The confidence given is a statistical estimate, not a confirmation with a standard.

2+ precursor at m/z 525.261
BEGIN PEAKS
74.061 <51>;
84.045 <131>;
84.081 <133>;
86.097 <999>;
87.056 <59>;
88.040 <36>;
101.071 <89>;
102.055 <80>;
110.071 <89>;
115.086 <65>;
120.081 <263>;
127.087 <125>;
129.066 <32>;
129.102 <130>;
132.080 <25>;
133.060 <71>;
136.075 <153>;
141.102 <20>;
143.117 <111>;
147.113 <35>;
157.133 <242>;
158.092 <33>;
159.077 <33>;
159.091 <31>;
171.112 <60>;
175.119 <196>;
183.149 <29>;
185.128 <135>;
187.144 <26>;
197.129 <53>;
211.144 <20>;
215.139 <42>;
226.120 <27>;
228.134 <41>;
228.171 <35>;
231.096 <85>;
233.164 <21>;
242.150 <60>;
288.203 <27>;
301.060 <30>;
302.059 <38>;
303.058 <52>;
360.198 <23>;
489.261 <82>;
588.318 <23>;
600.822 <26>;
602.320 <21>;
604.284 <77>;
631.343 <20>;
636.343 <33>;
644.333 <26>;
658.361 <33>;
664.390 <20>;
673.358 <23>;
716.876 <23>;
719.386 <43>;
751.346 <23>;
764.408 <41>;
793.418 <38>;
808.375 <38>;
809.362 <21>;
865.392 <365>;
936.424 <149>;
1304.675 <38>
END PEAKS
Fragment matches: 175.119: y1 +R, 489.261: y3 +WQ, 604.284: y4 +D, 751.346: y5 +F, 808.375: y6 +G, 865.392: y7 +G, 936.424: y8 +A, 185.128: b2 +LA, 242.150: b3 +G, 158.092: y1-NH3, 157.133: a2, 129.066: int(AG), 84.045: imm Q-NH3, 86.097: imm L/I, 88.040: imm D, 101.071: imm Q, 120.081: imm F, 159.091: imm W
Sequence: LAGGFDWQR
Match confidence: high, 99%
Not ruled out: none close
PTMs: none; Calculated mass: 1048.5090 Da; Bond coverage: 7 of 8; Source protein: Toxin protein Tse5 (tse5, Q9I0F4); Order not fixed by the main ion series: W7-Q8

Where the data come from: organism=Pseudomonas aeruginosa BWHPSA046. Sample conditions: strain: PAO1; material: total cell lysate; extract: streptavidin enrichment of desthiobiotin-clicked proteins. The protease used was trypsin. The measurements were made on Q Exactive Plus. These are deconvoluted peaks, so an ion of higher charge, the precursor included, can appear at its 1+ m/z.